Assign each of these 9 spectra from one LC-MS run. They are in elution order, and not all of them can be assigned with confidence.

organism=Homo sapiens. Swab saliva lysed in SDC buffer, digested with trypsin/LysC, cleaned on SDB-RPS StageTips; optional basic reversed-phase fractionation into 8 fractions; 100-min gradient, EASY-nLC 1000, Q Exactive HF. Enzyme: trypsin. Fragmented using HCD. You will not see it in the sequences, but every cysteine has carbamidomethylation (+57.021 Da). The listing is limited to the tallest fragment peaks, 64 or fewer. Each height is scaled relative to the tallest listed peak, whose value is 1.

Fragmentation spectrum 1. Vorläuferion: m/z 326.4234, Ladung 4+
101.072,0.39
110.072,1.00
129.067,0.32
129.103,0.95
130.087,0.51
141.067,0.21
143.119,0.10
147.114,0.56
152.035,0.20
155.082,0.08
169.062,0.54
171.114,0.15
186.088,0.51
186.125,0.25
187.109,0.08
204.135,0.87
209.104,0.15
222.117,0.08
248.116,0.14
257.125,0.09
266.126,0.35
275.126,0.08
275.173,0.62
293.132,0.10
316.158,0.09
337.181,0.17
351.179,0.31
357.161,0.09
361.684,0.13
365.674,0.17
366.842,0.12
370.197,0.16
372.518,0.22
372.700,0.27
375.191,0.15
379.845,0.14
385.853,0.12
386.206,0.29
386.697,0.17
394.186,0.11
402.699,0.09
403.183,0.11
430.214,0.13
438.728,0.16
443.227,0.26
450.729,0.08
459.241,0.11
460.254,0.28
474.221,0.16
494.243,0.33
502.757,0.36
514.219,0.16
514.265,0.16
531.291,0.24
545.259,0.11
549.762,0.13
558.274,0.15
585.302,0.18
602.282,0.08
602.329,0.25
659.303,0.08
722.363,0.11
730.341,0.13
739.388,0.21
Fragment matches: y1 (147.114); y2 (204.135); y3 (275.173); y5 (460.254); y6 (531.291); y7 (602.329); y8 (739.388); y8++ (370.197); y9++ (438.728); y11++ (502.757); b2 (171.114); b7++ (351.179); b8++ (386.697); b10++ (450.729); y1-H2O (129.103); y1-NH3 (130.087); y2-H2O (186.125); y2-NH3 (187.109); y4-NH3 (386.206); y5-NH3 (443.227); y5-NH3++ (222.117); y6-NH3 (514.265); y7-NH3 (585.302); y8-NH3 (722.363); y8-NH3++ (361.684); y9-NH3++ (430.214); y11-NH3++ (494.243); y12-NH3++ (558.274); a2 (143.119); internal-GA (129.067); internal-GQ (186.088); internal-AH (209.104); internal-QGA (257.125); internal-GAH (266.126); internal-HH (275.126); internal-QGAH (394.186); internal-GAHH (403.183); imm. Q (101.072); imm. H (110.072)
Candidates:
#1 LGQGAHHAAGQAGK | 99%
Molecular formula: C54H87N21O17

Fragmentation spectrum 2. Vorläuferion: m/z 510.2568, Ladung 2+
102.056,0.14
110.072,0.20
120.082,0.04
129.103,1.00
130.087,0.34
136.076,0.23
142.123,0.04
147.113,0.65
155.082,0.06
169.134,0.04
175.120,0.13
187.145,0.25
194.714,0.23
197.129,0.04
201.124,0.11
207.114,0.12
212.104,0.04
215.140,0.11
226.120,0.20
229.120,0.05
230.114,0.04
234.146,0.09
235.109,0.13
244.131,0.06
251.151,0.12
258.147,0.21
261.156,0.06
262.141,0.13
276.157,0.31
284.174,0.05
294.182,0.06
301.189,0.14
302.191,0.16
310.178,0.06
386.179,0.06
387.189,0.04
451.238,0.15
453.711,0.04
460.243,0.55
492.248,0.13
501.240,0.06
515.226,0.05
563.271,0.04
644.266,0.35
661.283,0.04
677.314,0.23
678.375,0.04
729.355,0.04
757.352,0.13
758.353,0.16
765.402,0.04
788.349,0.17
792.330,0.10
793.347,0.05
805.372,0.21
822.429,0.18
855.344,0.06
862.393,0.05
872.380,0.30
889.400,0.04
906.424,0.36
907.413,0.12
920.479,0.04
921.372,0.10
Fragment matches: y1 (147.113); y2 (276.157); y5 (563.271); y6 (677.314); y7 (805.372); y8 (906.424); y8++ (453.711); b2 (215.140); y1-H2O (129.103); y1-NH3 (130.087); y2-H2O (258.147); y3-H2O (387.189); y7-NH3 (788.349); y8-NH3 (889.400); b2-H2O (197.129); a2 (187.145); imm. E (102.056)
Candidates:
#1 ITQNSAEEK | 99%
Molecular formula: C41H70N12O18

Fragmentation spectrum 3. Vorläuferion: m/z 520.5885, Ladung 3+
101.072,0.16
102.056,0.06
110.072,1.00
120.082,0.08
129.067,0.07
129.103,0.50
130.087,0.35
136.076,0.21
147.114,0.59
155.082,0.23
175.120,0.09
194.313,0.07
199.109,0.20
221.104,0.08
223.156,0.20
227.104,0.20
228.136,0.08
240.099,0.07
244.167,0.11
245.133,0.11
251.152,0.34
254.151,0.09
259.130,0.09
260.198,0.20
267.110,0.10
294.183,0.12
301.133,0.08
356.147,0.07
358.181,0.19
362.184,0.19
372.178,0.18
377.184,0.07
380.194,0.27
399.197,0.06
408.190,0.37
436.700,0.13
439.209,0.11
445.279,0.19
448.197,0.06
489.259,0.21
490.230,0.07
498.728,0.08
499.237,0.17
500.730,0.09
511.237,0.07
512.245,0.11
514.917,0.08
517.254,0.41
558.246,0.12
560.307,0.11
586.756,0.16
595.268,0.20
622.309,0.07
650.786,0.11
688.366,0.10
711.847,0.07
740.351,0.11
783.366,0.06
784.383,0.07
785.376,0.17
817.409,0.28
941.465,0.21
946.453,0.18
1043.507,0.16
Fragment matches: y1 (147.114); y2 (260.198); y4 (445.279); y5 (560.307); y6 (688.366); y7 (817.409); y8 (946.453); y9 (1043.507); y12++ (711.847); b2 (251.152); b3 (380.194); b4 (517.254); b4++ (259.130); b6++ (372.178); b7++ (436.700); b8++ (500.730); b9++ (558.246); b10++ (586.756); b11++ (650.786); y1-H2O (129.103); y1-NH3 (130.087); b3-H2O (362.184); a2 (223.156); a4 (489.259); precursor-NH3+++ (514.917); internal-PE-CO (199.109); internal-PE (227.104); internal-EH (267.110); internal-PEQ[Deamidated] (356.147); imm. Q (101.072); imm. E (102.056); imm. H (110.072)
Candidates:
#1 HLEHPEQ[Deamidated]QDGQLK | 99%
Molecular formula: C66H102N20O24

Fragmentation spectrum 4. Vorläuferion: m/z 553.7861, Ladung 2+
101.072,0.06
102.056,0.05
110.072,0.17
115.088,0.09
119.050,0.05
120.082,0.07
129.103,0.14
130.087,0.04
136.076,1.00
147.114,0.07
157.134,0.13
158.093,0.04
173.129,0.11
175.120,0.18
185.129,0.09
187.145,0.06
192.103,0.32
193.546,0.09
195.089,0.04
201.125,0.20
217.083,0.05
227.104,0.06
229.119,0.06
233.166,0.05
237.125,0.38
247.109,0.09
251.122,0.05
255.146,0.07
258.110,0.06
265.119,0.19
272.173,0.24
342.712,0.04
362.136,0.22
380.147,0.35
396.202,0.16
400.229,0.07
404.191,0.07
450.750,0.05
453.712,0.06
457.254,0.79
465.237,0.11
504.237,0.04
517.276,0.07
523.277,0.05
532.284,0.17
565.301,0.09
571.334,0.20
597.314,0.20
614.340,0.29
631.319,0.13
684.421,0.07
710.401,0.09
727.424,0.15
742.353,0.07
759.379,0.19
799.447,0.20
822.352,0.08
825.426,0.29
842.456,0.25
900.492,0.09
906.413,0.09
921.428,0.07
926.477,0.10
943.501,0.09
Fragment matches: y1 (175.120); y2 (272.173); y5 (614.340); y6 (727.424); y7 (842.456); y8 (943.501); b2 (265.119); b3 (380.147); y1-NH3 (158.093); y2-NH3 (255.146); y5-NH3 (597.314); y6-NH3 (710.401); y7-NH3 (825.426); y8-NH3 (926.477); b2-H2O (247.109); b3-H2O (362.136); b5-H2O (631.319); a2 (237.125); internal-DI-CO (201.125); internal-TD (217.083); internal-Q[Deamidated]P (227.104); internal-DI (229.119); imm. Y (136.076)
Candidates:
#1 YTDIRGQ[Deamidated]PR | 65%
#2 YTDIR[Deamidated]GQPR | 30%
The fragments leave the site open.

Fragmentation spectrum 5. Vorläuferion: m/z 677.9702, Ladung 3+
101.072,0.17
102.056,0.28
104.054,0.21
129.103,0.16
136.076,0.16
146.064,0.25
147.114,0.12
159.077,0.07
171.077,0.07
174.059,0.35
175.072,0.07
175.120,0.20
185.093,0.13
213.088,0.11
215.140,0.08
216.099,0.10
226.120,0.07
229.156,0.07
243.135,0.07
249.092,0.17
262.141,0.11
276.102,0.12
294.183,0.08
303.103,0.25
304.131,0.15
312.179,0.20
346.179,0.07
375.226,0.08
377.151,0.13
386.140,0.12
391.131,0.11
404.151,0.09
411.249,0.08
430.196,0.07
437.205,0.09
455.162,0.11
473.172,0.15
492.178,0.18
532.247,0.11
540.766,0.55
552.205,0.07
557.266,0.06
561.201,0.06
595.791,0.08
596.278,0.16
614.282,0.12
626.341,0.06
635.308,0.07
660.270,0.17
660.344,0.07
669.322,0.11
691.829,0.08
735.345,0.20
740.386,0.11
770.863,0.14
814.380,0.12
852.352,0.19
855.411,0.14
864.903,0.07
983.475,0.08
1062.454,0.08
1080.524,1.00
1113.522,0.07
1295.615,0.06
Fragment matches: y1 (175.120); y2 (312.179); y3 (411.249); y5 (626.341); y6 (740.386); y7 (855.411); y8 (983.475); y9 (1080.524); y9++ (540.766); y11 (1295.615); y12++ (691.829); y13++ (735.345); y14++ (770.863); y15++ (814.380); y16++ (864.903); b4 (492.178); y9-NH3++ (532.247); y10-H2O++ (595.791); y10-NH3++ (596.278); a2 (276.102); a3 (377.151); internal-SA (159.077); internal-SS (175.072); internal-SQ (216.099); internal-QP (226.120); imm. Q (101.072); imm. E (102.056); imm. M (104.054)
Candidates:
#1 [Carbamyl]-METSASSSQPQDNSQVHR | 99%
Molecular formula: C78H126N28O34S

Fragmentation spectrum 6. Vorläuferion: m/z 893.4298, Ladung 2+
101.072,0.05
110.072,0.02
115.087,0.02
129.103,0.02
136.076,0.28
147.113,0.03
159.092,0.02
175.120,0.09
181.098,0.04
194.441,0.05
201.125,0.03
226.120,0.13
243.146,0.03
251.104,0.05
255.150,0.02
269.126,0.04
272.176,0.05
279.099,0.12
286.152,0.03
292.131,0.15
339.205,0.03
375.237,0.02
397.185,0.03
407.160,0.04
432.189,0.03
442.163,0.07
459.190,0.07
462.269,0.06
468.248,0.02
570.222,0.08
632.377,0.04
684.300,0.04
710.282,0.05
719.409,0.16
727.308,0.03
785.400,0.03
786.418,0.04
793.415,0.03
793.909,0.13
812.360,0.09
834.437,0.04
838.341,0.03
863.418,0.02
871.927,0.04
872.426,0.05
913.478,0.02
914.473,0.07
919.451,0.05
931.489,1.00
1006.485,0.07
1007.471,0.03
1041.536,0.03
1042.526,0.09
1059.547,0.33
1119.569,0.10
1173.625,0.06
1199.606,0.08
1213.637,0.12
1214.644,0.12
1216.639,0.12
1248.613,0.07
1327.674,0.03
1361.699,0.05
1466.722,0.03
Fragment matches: y1 (175.120); y3 (375.237); y4 (462.269); y6 (632.377); y7 (719.409); y8 (834.437); y9 (931.489); y10 (1059.547); y11 (1216.639); b2 (279.099); b3 (442.163); b4 (570.222); b5 (727.308); y9-H2O (913.478); y10-H2O (1041.536); y10-NH3 (1042.526); y11-NH3 (1199.606); y12-NH3 (1327.674); b5-NH3 (710.282); b6-NH3 (838.341); a2 (251.104); internal-IS (201.125); internal-QP (226.120); internal-QR[Deamidated] (286.152); internal-YQ (292.131); internal-DYQ (407.160); imm. Q (101.072); imm. Y (136.076)
Candidates:
#1 YDYQR[Deamidated]QPDSGISSIR | 99%
Molecular formula: C76H116N22O28

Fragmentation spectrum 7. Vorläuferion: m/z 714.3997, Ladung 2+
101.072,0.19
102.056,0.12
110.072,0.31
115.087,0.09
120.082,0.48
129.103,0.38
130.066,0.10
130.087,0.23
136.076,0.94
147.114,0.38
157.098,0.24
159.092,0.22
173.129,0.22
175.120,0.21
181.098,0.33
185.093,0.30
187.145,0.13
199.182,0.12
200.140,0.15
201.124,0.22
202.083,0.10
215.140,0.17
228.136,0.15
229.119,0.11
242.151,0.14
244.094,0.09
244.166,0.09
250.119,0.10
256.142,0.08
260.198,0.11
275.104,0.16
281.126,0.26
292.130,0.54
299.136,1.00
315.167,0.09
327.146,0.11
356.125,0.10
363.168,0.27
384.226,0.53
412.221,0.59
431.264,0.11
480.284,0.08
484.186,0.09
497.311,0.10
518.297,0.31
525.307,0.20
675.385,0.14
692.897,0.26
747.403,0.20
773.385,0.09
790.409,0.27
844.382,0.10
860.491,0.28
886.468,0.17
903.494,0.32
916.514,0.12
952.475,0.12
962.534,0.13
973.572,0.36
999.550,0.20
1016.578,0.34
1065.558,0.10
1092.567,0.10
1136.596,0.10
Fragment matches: y1 (147.114); y2 (260.198); y4 (431.264); y5 (518.297); y6 (675.385); y7 (790.409); y8 (903.494); y9 (1016.578); b2 (185.093); b3 (299.136); b4 (412.221); b5 (525.307); y1-H2O (129.103); y1-NH3 (130.087); y7-NH3 (773.385); y8-NH3 (886.468); y9-NH3 (999.550); b3-H2O (281.126); a2 (157.098); a4 (384.226); a5 (497.311); internal-SNI (315.167)
Candidates:
#1 PSNILLDR[Deamidated]SGNIK | 90%
#2 PSNILLDRSGN[Deamidated]IK | 5%
The fragments leave the site open.
Molecular formula: C61H106N18O21

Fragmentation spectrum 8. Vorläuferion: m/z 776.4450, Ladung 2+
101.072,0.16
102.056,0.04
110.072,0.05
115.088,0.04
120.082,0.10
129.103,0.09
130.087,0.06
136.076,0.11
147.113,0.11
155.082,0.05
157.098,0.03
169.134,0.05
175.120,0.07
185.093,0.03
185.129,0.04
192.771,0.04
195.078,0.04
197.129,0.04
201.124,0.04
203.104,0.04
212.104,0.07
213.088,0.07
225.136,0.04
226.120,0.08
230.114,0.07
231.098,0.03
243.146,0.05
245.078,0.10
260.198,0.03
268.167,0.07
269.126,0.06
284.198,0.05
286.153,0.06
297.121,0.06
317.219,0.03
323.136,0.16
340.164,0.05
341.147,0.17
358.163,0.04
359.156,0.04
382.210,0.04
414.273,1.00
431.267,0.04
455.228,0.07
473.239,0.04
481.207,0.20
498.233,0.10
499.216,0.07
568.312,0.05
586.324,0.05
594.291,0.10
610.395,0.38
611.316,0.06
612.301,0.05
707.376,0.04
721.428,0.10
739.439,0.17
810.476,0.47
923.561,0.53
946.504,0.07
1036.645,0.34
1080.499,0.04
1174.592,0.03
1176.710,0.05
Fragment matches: y1 (147.113); y2 (260.198); y3 (317.219); y4 (414.273); y6 (610.395); y7 (739.439); y8 (810.476); y9 (923.561); y10 (1036.645); b2 (231.098); b3 (359.156); y1-H2O (129.103); y1-NH3 (130.087); y7-H2O (721.428); y11-NH3 (1176.710); b2-H2O (213.088); b3-H2O (341.147); b4-H2O (498.233); b4-NH3 (499.216); b5-H2O (611.316); b5-NH3 (612.301); a1 (102.056); a2 (203.104); internal-PG (155.082); internal-PV-CO (169.134); internal-LA (185.129); internal-PV (197.129); internal-TQ-H2O (212.104); internal-TQ (230.114); internal-PGI (268.167); internal-QR[Deamidated] (286.153); imm. Q (101.072)
Candidates:
#1 ETQR[Deamidated]LLAEPVPGIK | 99%
Molecular formula: C69H118N18O22

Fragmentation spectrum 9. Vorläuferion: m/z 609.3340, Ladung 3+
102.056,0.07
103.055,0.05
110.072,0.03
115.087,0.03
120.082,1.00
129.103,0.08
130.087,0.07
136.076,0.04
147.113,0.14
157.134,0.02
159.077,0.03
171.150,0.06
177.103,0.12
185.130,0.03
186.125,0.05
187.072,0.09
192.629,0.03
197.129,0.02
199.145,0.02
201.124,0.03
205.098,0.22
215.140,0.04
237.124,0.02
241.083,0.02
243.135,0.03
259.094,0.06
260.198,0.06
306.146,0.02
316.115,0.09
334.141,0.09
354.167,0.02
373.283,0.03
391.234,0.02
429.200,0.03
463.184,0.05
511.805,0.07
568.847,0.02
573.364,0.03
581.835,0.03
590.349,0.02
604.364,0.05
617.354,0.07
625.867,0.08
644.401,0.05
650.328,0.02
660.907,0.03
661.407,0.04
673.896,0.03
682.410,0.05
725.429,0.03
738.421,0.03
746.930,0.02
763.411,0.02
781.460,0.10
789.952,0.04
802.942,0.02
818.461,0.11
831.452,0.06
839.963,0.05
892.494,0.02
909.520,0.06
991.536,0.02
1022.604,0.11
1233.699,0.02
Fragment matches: y1 (147.113); y2 (260.198); y3 (373.283); y5 (573.364); y6 (644.401); y7 (781.460); y7++ (391.234); y8 (909.520); y9 (1022.604); y9++ (511.805); y10++ (590.349); y11++ (625.867); y12++ (682.410); y13++ (746.930); y15++ (839.963); b2 (205.098); b3 (334.141); b4 (463.184); y1-H2O (129.103); y1-NH3 (130.087); y8-NH3 (892.494); y10-NH3++ (581.835); y11-NH3 (1233.699); y11-NH3++ (617.354); y12-NH3++ (673.896); y13-NH3++ (738.421); y14-NH3++ (802.942); a2 (177.103); a3 (306.146); internal-IA-CO (157.134); internal-GE-CO (159.077); internal-IA (185.130); internal-GE (187.072); internal-EI-CO (215.140); internal-EE-H2O (241.083); internal-EI (243.135); internal-EE (259.094); internal-GEE (316.115); internal-GEEI (429.200); imm. E (102.056); imm. H (110.072); imm. F (120.082)
Candidates:
#1 FGEEIAR[Deamidated]LQHAAELIK | 85%
#2 FGEEIARLQ[Deamidated]HAAELIK | 15%
The fragments leave the site open.
Molecular formula: C82H132N22O25